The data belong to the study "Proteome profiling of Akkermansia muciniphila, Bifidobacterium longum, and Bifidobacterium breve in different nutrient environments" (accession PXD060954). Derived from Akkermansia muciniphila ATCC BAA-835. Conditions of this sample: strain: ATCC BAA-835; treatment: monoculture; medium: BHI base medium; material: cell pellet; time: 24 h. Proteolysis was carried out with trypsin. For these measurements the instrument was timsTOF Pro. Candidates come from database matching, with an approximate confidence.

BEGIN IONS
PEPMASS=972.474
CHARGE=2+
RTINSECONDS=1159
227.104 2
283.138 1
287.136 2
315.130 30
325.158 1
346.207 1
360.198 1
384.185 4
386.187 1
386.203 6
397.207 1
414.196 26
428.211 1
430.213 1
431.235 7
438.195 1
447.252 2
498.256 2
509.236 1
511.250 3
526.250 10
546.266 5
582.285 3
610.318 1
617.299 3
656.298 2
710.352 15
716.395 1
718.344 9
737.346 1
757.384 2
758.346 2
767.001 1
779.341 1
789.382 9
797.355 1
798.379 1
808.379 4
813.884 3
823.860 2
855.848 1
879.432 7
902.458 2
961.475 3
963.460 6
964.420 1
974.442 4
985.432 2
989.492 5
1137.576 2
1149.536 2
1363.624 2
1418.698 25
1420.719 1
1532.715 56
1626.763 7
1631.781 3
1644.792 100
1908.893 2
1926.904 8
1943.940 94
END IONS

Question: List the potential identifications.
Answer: ADIPEPNAFSLATADAQGR (confident)

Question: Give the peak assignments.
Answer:
ion	m/z
y3	360.198
y4	431.235
y5	546.266
y6	617.299
y7	718.344
y8	789.382
y9	902.458
y10	989.492
y14	1418.698
y16	1644.792
y17^2	879.432
b4	397.207
b5	526.250
b7	737.346
b8	808.379
y16-H2O	1626.763
y16-H2O^2	813.884
a5	498.256
precursor-H2O^2	963.460
precursor	1943.940
int(PE)	227.104
int(PNA)	283.138
int(DAQ)	315.130
int(PEPN)	438.195
int(PEPNA)	509.236
int(PEPNAF)	656.298